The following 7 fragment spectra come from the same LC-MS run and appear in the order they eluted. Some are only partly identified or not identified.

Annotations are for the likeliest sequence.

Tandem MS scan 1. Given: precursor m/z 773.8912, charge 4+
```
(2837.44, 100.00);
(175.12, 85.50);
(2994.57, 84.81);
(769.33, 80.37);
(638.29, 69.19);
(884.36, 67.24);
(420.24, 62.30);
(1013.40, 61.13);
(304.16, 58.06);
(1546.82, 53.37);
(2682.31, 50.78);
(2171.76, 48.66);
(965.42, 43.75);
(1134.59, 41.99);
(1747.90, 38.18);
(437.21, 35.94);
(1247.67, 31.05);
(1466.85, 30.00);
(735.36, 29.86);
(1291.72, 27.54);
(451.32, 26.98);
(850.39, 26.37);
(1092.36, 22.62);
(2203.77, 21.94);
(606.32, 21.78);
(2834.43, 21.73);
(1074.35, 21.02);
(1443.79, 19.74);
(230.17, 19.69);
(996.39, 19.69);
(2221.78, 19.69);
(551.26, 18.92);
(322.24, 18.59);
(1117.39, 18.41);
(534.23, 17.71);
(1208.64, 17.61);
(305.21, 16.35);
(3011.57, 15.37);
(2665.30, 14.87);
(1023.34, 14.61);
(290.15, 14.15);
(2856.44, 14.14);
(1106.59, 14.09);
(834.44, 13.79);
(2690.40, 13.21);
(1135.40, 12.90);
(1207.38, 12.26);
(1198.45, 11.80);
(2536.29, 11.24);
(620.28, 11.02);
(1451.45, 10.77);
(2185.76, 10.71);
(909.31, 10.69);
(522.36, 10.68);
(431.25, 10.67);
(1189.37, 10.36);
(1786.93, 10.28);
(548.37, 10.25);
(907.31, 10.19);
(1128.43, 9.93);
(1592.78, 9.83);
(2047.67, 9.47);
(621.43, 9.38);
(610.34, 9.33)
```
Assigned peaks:
175.12 y1
304.16 y2
305.21 cleaved tag
431.25 b5-H3PO4^2+
1134.59 b8-H3PO4
1208.64 y7
1247.67 b9-H3PO4
1443.79 b11-H3PO4
1747.90 y12
1786.93 b14-H3PO4
Assignment: [TMTpro]-ARYPS[Phospho]GSEIPVVEDEEK[TMTpro]VDER
P(correct): 80%
Close rivals: [TMTpro]-ARYPSGS[Phospho]EIPVVEDEEK[TMTpro]VDER, probability 5%
Positional isomers that this scan does not fully resolve.

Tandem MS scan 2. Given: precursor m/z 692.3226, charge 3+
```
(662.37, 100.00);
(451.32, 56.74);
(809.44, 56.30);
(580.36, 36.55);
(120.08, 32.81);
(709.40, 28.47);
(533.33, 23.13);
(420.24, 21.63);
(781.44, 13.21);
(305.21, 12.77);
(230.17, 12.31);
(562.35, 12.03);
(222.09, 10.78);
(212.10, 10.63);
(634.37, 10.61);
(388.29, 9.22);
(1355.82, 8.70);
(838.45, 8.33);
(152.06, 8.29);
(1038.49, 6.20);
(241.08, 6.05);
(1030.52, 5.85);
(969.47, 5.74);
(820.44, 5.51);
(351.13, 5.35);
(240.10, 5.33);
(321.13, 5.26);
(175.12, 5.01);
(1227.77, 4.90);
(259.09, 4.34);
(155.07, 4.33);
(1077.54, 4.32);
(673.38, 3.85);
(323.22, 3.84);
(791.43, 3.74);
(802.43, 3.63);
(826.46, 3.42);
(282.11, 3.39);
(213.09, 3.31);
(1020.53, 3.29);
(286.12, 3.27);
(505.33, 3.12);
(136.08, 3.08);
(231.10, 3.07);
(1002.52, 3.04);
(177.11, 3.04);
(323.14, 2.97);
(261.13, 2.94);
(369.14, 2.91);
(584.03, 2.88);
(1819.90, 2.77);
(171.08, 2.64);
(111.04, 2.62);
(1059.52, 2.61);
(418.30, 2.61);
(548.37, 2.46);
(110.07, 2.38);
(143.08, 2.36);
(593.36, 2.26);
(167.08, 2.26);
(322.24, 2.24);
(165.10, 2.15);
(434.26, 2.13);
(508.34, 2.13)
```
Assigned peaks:
120.08 immonium F
213.09 internal TE-H2O
231.10 internal TE
241.08 internal EE-H2O
259.09 internal EE
305.21 cleaved tag
420.24 b1
451.32 y1
505.33 a2
533.33 b2
562.35 y2-H2O
580.36 y2
634.37 a3
662.37 b3
709.40 y3
781.44 a4
791.43 b4-H2O
809.44 b4
820.44 y4-H2O
838.45 y4
969.47 b5
1038.49 b6-H3PO4
Assignment: [TMTpro]-DLEFC[Carbamidomethyl]S[Phospho]TEEEK[TMTpro]
P(correct): 80%
Close rivals: [TMTpro]-DLEFC[Carbamidomethyl]ST[Phospho]EEEK[TMTpro], probability 15%
Positional isomers that this scan does not fully resolve.

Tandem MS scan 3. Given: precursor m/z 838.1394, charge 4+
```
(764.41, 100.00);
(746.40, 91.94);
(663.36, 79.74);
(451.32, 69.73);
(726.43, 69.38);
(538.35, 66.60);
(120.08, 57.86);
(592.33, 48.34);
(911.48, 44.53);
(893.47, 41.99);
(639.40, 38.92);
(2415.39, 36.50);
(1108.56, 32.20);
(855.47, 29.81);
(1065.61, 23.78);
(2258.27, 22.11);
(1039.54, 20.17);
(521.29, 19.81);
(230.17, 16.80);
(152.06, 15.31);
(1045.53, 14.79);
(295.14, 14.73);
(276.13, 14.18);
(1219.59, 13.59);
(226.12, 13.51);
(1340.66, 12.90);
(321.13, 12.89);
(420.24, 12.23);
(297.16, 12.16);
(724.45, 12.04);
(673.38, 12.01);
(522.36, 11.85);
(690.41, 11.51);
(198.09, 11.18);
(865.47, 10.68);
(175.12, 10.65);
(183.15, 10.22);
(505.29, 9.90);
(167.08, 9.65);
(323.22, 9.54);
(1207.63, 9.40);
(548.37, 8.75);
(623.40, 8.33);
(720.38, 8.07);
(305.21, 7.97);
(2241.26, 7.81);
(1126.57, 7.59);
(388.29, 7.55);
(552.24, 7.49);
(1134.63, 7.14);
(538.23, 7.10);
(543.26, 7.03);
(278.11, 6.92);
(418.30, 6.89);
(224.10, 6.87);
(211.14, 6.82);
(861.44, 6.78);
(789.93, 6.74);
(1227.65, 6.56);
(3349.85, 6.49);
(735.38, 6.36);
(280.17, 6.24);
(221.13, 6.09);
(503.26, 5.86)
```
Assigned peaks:
120.08 immonium F
183.15 internal PL-CO
211.14 internal PL
226.12 internal PQ
276.13 internal FQ
297.16 internal PQA
305.21 cleaved tag
420.24 b1
451.32 y1
521.29 b2
538.35 y2
592.33 b3
639.40 y3
663.36 b4
726.43 y4
746.40 b5-H2O
764.41 b5
855.47 y5
893.47 b6-H2O
911.48 b6
1039.54 b7
1065.61 y7
1108.56 b8-H2O
1126.57 b8
1134.63 y8-H3PO4
1207.63 b9-H2O
1340.66 b10
Assignment: [TMTpro]-DTAATFQSVDGS[Phospho]PQAEQS[Phospho]PLESTSK[TMTpro]
P(correct): 99%
Monoisotopic mass: 3348.5297 Da
Precursor error: -0.4 ppm
Matched intensity: 71%
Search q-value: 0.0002

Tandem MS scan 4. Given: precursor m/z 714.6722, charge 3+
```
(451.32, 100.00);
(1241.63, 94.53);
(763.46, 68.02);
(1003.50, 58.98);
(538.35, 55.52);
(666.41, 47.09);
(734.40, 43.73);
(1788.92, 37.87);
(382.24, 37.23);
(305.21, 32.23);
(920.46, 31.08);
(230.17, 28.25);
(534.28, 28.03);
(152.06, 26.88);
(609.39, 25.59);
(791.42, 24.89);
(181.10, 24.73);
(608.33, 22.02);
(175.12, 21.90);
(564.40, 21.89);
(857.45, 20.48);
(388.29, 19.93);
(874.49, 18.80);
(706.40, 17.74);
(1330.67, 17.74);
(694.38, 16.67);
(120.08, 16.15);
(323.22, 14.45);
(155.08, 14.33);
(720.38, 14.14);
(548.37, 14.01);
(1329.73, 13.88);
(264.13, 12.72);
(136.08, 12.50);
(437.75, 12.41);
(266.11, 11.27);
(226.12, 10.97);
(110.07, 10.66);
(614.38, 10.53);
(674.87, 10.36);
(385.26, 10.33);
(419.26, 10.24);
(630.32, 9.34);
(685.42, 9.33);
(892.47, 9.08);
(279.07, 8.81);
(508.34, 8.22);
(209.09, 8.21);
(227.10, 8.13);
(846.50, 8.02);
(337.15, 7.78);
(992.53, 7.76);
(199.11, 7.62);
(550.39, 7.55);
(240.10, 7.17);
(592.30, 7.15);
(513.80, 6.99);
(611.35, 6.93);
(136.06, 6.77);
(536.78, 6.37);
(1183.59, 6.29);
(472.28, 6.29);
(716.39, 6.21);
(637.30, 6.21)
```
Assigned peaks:
155.08 internal PG
226.12 internal PGA
279.07 internal T[Phospho]P
305.21 cleaved tag
382.24 y5^2+
419.26 b2
451.32 y1
472.28 y7-H3PO4^2+
534.28 b3
538.35 y2
609.39 y3
666.41 y4
706.40 a5
716.39 b5-H2O
734.40 b5
763.46 y5
791.42 b6
846.50 y6-H3PO4
892.47 a7
920.46 b7
1003.50 b8-H3PO4
Assignment: [TMTpro]-GGDSIGET[Phospho]PT[Phospho]PGASK[TMTpro]
P(correct): 99%
Monoisotopic mass: 2140.9940 Da
Precursor error: +0.4 ppm
Matched intensity: 49%
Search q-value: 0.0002

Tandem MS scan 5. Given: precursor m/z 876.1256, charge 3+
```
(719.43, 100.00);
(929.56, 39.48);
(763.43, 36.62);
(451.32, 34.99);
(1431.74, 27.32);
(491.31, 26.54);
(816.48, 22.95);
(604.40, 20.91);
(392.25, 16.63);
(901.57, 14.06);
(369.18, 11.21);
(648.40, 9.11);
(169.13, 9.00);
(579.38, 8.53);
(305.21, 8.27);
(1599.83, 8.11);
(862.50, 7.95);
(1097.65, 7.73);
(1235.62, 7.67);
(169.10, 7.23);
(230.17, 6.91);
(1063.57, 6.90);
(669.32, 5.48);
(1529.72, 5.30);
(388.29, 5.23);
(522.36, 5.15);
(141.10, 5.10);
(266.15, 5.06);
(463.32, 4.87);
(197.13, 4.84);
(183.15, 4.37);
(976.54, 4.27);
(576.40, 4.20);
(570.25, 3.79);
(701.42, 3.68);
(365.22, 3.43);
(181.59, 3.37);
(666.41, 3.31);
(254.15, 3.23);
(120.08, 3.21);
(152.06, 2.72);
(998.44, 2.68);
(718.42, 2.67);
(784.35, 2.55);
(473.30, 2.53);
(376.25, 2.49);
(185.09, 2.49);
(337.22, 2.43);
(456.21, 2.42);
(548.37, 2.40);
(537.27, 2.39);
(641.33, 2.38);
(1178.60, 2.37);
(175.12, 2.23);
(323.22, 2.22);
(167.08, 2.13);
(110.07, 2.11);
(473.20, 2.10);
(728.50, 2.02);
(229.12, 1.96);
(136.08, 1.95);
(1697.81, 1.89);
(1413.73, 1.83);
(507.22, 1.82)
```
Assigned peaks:
141.10 internal PA-CO
169.10 internal PA
169.13 internal PV-CO
197.13 internal PV
229.12 internal ID
254.15 internal PVG
266.15 internal PAP
305.21 cleaved tag
365.22 internal PAPV
369.18 internal PVGD
392.25 b1
451.32 y1
456.21 internal PVGDS
463.32 a2
473.30 b2-H2O
491.31 b2
522.36 y2
537.27 internal PAPVGD
570.25 internal PVGDSN
576.40 a3
579.38 y3
604.40 b3
648.40 y4-H3PO4
701.42 b4-H2O
719.43 b4
763.43 y5-H3PO4
816.48 b5
862.50 y6-H3PO4
901.57 a6
929.56 b6
976.54 y7-H3PO4
1063.57 y8-H3PO4
1097.65 b8
1178.60 y9-H3PO4
1235.62 y10-H3PO4
1431.74 y12-H3PO4
1529.72 y12
1599.83 y14-H3PO4
1697.81 y14
Assignment: [TMTpro]-SVIDPIPAPVGDSNVDS[Phospho]GAK[TMTpro]
P(correct): 99%
Monoisotopic mass: 2625.3548 Da
Precursor error: +0.1 ppm
Matched intensity: 87%
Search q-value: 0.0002

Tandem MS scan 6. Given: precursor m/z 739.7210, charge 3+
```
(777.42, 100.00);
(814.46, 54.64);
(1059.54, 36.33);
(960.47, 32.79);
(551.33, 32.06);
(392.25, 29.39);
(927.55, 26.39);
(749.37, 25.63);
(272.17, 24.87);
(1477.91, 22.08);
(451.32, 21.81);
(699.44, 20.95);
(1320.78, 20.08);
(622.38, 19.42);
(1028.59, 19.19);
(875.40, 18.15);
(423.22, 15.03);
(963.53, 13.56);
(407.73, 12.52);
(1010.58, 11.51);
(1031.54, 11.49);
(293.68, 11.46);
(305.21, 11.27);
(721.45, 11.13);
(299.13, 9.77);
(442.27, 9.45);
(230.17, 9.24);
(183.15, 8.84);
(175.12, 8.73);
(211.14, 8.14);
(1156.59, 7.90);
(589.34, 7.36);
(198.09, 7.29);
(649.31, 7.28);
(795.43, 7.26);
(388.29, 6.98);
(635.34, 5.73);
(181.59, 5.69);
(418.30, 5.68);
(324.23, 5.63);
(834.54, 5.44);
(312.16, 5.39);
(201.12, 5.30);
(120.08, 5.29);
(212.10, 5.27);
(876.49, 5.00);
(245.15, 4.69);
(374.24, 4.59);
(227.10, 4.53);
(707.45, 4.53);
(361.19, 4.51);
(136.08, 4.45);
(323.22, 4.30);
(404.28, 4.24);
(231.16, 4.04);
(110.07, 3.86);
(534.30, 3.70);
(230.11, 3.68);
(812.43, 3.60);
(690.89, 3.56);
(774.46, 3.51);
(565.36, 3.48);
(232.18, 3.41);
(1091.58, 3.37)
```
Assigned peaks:
175.12 y1
183.15 internal PI-CO
211.14 internal PI
212.10 internal TQ-H2O
227.10 internal PE
230.11 internal TQ
272.17 y2
305.21 cleaved tag
392.25 b1
423.22 internal PPID
551.33 y5-H3PO4
649.31 y5
699.44 b4
777.42 y7-H3PO4
814.46 b5
875.40 y7
876.49 y8-H3PO4
927.55 b6
963.53 y9-H3PO4
1010.58 b7-H2O
1028.59 b7
1091.58 y10-H3PO4
Assignment: [TMTpro]-SPPIDLTQSVPEPLS[Phospho]PR
P(correct): 99%
Monoisotopic mass: 2216.1415 Da
Precursor error: -0.1 ppm
Matched intensity: 52%
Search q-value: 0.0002

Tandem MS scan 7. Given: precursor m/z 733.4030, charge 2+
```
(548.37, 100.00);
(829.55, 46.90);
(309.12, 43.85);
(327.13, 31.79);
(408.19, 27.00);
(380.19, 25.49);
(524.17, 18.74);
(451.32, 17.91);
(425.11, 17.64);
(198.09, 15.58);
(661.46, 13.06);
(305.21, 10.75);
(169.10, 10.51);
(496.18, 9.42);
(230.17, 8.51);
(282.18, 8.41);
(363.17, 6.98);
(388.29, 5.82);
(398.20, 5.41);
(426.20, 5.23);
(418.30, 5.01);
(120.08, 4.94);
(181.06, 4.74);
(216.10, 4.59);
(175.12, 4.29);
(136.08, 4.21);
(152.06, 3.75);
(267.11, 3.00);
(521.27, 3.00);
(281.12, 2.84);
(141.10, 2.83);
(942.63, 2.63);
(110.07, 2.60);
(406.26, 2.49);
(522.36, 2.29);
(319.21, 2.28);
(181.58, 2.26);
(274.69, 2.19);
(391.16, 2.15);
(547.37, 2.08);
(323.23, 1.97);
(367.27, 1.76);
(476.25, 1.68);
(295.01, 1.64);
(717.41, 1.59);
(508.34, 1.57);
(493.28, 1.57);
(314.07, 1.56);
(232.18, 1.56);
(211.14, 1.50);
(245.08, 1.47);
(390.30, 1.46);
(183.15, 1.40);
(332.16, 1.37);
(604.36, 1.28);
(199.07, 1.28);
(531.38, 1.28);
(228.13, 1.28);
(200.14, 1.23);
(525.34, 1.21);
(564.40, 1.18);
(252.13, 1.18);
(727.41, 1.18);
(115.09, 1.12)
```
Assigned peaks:
141.10 internal PA-CO
169.10 internal PA
183.15 internal IP-CO
199.07 b2-H3PO4
200.14 internal QV-CO
211.14 internal IP
228.13 internal QV
282.18 internal IPA
305.21 cleaved tag
327.13 b3-H3PO4
425.11 b3
426.20 b4-H3PO4
451.32 y1
496.18 a4
524.17 b4
548.37 y2
661.46 y3
829.55 y5
942.63 y6
Assignment: [Acetyl]-SS[Phospho]QVIPALPK[TMTpro]
P(correct): 70%
Close rivals: [Acetyl]-S[Phospho]SQVIPALPK[TMTpro], probability 30%
Positional isomers that this scan does not fully resolve.

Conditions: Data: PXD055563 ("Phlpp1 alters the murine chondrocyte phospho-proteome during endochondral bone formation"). This sample is of Mus musculus origin. The proteins were cleaved with trypsin. Source instrument: Orbitrap Fusion Lumos.